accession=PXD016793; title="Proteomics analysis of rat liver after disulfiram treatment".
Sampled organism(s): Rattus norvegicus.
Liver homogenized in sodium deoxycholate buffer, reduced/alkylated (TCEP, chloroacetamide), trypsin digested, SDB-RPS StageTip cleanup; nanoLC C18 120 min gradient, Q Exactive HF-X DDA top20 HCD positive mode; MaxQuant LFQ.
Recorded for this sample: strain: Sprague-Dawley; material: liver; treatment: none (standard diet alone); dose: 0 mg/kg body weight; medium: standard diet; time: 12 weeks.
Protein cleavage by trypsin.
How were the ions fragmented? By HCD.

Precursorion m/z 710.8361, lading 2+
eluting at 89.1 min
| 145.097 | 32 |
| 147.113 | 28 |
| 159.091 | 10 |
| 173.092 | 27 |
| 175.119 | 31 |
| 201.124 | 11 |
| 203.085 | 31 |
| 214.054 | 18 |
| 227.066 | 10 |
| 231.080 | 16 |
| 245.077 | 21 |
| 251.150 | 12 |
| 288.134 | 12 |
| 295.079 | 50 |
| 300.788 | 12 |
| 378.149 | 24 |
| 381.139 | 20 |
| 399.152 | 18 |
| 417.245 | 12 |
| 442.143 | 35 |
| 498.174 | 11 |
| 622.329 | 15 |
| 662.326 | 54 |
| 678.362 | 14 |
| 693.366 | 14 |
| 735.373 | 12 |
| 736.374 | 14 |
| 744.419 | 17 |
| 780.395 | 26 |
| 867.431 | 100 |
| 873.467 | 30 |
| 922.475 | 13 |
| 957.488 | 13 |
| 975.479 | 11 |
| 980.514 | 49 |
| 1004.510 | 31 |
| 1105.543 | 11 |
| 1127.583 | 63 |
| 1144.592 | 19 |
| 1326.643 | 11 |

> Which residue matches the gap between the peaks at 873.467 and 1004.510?
The gap amounts to 131.043; the matching residue is methionine (M) at residue mass 131.040.

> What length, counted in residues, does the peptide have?
Peptide length = 13 residues.

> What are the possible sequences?
EDATMEDIVQAAK [very high, 99%]

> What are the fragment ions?
147.113 (y1) | 417.245 (y4) | 744.419 (y7) | 873.467 (y8) | 1004.510 (y9) | 245.077 (b2) | 201.124 (y2-NH3) | 227.066 (b2-H2O) | 399.152 (b4-H2O)
Looks chimeric with: M[Oxidation]M[Oxidation]FLSSATAFQR (2+), giving 175.119 (y1) | 295.079 (b2) | 442.143 (b3) | 622.329 (y5) | 693.366 (y6) | 780.395 (y7) | 867.431 (y8) | 980.514 (y9) | 1127.583 (y10)